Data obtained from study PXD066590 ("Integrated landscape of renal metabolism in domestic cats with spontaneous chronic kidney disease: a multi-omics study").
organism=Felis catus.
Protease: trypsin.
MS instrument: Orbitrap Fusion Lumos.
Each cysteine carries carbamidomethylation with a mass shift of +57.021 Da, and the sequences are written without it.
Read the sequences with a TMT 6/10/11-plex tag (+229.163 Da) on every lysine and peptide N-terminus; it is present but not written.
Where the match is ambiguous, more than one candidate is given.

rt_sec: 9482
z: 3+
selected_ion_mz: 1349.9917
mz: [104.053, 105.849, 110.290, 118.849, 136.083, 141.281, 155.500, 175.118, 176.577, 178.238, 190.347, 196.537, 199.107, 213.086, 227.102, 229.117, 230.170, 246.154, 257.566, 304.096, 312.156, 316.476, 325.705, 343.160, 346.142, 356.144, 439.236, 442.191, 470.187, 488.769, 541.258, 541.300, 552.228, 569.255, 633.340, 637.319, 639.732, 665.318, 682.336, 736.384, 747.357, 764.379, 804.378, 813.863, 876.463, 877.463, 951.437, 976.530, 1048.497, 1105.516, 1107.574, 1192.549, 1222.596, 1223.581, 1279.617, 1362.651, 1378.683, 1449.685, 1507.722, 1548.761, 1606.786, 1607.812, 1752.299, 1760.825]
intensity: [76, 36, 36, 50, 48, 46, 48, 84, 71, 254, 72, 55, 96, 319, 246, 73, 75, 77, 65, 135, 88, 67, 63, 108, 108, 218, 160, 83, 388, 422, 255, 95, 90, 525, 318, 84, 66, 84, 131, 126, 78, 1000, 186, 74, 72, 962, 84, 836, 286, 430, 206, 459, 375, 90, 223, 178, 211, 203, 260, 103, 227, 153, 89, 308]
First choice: ASSTGMIVMDGVEVPEENVLPDVSGLSGPFGCLNNAR (prob. 99%)
PTMs: only the fixed ones
Chemical formula: C169[13C]4H280N45[15N]O59S3
Monoisotopic mass: 4046.9590 Da
Matched intensity: 78%
Protein: Glutaryl-CoA dehydrogenase, mitochondrial (GCDH, A0ABI8ARR6)
Peak assignments:
764.379: b6
877.463: b7
976.530: b8
569.255: int. PEENV
1192.549: y11
1105.516: y10
470.187: int. PEEN
1222.596: b10
213.086: int. PD
633.340: b5
1760.825: y17
1048.497: y9
1507.722: b13
227.102: int. PE
1606.786: b14
1279.617: b11
356.144: int. PEE
1378.683: b12
1107.574: b9
1449.685: y14
804.378: y7
1362.651: y13
304.096: int. MDG
682.336: int. PEENVL
736.384: a6
346.142: int. VMD
343.160: int. ENV
1548.761: y15
199.107: int. PE-CO
312.156: int. PDV
175.118: y1
951.437: y8
747.357: y6
246.154: y2
104.053: Imm-M
230.170: whole tag
229.117: int. VE